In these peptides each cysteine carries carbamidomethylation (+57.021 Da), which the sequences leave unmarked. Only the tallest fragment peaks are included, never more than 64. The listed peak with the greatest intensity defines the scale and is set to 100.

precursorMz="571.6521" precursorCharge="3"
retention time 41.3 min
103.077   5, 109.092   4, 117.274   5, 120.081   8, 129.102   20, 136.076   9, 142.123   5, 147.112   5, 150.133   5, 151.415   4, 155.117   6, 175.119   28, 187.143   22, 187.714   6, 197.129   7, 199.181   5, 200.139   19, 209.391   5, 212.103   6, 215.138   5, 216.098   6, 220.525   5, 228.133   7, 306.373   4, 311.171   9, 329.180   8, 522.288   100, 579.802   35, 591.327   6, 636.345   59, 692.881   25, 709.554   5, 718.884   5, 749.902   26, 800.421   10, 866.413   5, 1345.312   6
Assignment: LTNILDGGAQNTALRR
Confidence: 0.90
Chemical formula: C71H125N25O24; Monoisotopic mass: 1711.9329 Da; Share of listed intensity explained: 73%; Backbone bonds with an ion: 7 of 15; From protein: Peroxisomal acyl-coenzyme A oxidase 2 (ACOX2, Q99424); Organism: Homo sapiens; Neutral mass: 1711.934 Da
Peak annotations:
mz,ion
522.29,y10^2
636.35,y12^2
579.80,y11^2
175.12,y1
749.90,y14^2
692.88,y13^2
187.14,a2
200.14,internal-NI-28
800.42,y15^2
311.17,b3-18
329.18,b3
228.13,internal-NI
197.13,b2-18
216.10,internal-TN
215.14,b2

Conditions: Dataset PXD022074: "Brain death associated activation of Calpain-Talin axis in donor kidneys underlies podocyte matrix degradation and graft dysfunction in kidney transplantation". The sample originates from Homo sapiens. Conditions of this sample: run type: fraction series; material: kidney cortex biopsy, pooled; fraction: gel slice 10. Proteins were proteolysed with trypsin. Spectrometer: Q Exactive HF.